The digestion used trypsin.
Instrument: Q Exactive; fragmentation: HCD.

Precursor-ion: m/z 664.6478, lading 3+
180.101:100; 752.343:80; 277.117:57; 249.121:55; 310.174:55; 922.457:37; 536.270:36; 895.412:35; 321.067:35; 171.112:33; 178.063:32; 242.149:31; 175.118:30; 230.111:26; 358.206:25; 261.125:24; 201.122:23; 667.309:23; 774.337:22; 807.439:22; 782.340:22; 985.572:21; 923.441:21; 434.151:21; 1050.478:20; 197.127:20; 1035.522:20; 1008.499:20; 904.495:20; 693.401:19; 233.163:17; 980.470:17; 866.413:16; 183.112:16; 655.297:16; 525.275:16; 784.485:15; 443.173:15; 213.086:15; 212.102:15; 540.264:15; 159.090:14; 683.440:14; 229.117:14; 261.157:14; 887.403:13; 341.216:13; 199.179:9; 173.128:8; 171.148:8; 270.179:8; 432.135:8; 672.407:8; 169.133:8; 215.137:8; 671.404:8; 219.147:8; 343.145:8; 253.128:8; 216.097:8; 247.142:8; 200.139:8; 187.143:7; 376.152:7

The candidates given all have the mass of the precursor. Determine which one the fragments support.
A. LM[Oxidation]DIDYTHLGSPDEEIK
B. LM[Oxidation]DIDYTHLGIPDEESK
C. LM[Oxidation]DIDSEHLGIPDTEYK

C fits best. Ion types: b and y; matched: 4 for A, 4 for B and 9 for C.

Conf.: 0.99
Labelled peaks: 310.17 (y2) | 540.26 (y4) | 655.30 (y5) | 752.34 (y6) | 922.46 (y8) | 1035.52 (y9) | 866.41 (y15 2+) | 261.13 (b2) | 376.15 (b3) | 197.13 (b2-CH4SO)